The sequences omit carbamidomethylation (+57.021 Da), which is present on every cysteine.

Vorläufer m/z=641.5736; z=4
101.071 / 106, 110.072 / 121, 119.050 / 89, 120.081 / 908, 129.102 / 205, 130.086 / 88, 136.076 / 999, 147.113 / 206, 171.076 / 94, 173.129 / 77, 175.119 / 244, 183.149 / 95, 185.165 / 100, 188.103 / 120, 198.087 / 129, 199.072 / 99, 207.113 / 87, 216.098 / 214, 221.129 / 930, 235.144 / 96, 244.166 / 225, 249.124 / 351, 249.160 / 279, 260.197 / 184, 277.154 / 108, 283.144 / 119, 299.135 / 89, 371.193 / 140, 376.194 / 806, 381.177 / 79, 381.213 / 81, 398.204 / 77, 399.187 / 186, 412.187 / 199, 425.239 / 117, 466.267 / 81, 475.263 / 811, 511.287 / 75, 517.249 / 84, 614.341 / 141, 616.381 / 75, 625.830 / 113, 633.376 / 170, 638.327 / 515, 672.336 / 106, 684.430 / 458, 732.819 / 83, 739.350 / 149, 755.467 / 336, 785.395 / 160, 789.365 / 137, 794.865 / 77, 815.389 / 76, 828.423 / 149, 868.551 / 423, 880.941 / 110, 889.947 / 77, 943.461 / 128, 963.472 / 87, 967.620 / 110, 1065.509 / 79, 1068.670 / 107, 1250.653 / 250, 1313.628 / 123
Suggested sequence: TFYIAEQVSHHPPISAFYVSNR 90%
Formula: C119H171N31O33
Theoretical neutral mass: 2562.2656 Da
Explained intensity: 56%
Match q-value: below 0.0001
Protein's organism: Homo sapiens
Order not fixed by the main ion series: T1-F2, I4-H11, P12-I14, S15-A16, S20-N21
Peak assignments:
y1 +R: 175.119
y3 +SN: 376.194
y4 +V: 475.263
y5 +Y: 638.327
y6 +F: 785.395
y8 +SA: 943.461
y11 +PPI: 1250.653
y11++: 625.830
b2 +TF: 249.124
b3 +Y: 412.187
b11: 1313.628
b16++: 889.947
b16-H2O++: 880.941
a2: 221.129
YI-CO internal: 249.160
YI internal: 277.154
PPISA internal: 466.267
Q immonium: 101.071
H immonium: 110.072
F immonium: 120.081
Y immonium: 136.076
Looks chimeric with: QSTVLAPVIDLK (2+, m/z 642.38): y1 147.113, b2 216.098, y2 260.197, y6 684.430, y7 755.467, y8 868.551, y9 967.620, y10 1068.670

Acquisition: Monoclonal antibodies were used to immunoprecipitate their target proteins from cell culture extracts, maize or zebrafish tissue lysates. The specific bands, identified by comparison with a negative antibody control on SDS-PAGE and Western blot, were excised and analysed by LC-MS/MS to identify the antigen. Conditions of this sample: material: SDS-PAGE gel band of immunoprecipitate; treatment: immunoprecipitation with monoclonal antibody; extract: antibody pull-down, in-gel digest. Cleavage enzyme: trypsin. The spectra were recorded with HCD fragmentation.